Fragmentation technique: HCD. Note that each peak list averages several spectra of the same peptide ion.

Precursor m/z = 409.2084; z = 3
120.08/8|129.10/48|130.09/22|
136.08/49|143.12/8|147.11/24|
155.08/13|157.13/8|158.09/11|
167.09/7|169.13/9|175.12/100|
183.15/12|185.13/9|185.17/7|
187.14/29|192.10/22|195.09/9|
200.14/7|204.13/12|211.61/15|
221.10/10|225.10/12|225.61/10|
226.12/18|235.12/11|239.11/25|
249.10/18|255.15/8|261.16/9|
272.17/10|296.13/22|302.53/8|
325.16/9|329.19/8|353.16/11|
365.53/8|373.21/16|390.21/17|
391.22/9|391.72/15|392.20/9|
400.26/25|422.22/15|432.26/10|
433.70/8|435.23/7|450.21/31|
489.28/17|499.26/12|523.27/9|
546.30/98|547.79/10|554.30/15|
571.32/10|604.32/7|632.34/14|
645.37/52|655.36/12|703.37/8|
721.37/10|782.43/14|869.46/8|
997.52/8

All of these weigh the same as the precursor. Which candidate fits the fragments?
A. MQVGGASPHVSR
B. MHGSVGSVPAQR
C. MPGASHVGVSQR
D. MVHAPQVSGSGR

MPGASHVGVSQR, option C. Matching the b and y ions to the spectrum gives 2 for A, 3 for B, 12 for C and 2 for D.

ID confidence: 99%
Ion assignments:
y1-NH3 158.09
y1 175.12
PGA internal 226.12
ASH internal 296.13
GASH internal 353.16
y11³⁺ 365.53
y3 390.21
y3 13C 391.22
y7²⁺ 391.72
y8²⁺ 435.23
PGASH internal 450.21
y4 489.28
y10²⁺ 499.26
y5 546.30
y11²⁺ 547.79
y6 645.37
y7 782.43
y8 869.46
y10 997.52